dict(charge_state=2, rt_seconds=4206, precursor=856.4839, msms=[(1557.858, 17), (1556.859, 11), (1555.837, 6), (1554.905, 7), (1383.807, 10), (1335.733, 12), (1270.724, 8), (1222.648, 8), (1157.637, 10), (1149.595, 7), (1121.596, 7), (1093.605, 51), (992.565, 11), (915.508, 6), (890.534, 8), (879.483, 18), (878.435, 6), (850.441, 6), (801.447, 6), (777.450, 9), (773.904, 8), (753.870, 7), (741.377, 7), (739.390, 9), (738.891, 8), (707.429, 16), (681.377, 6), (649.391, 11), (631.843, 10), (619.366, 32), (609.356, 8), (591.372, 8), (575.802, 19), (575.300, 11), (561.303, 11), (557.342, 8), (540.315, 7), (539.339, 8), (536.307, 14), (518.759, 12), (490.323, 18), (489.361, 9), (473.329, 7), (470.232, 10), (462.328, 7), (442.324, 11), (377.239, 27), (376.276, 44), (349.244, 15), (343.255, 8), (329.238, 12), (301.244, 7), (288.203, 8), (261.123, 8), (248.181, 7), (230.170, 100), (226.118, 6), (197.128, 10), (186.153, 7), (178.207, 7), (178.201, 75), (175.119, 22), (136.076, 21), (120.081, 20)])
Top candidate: [+229.1629]-FLEPYIYPVVSR, probability 0.99
Mods: a TMT 6/10/11-plex tag on the N-terminus | Formula: C81[13C]4H127N16[15N]O20 | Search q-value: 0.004 | Protein's organism: Mus musculus | Neutral mass: 1710.953 Da | Order not fixed by the main ion series: P4-Y5, P8-S11
Peak assignments: 120.08 imm(F); 136.08 imm(Y); 175.12 y1; 230.17 whole tag; 349.24 a1; 377.24 b1; 462.33 a2; 490.32 b2; 540.32 y5-NH3; 557.34 y5; 591.37 a3; 619.37 b3; 879.48 b5; 992.57 b6; 1093.61 y9; 1222.65 y10; 1335.73 y11

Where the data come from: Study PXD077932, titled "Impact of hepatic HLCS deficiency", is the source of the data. Sample origin: Mus musculus. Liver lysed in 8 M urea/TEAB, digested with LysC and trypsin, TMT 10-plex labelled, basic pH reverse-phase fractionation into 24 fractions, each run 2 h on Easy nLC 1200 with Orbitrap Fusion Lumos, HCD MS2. The proteins had been digested by trypsin. Which instrument and fragmentation? Orbitrap Fusion Lumos and HCD.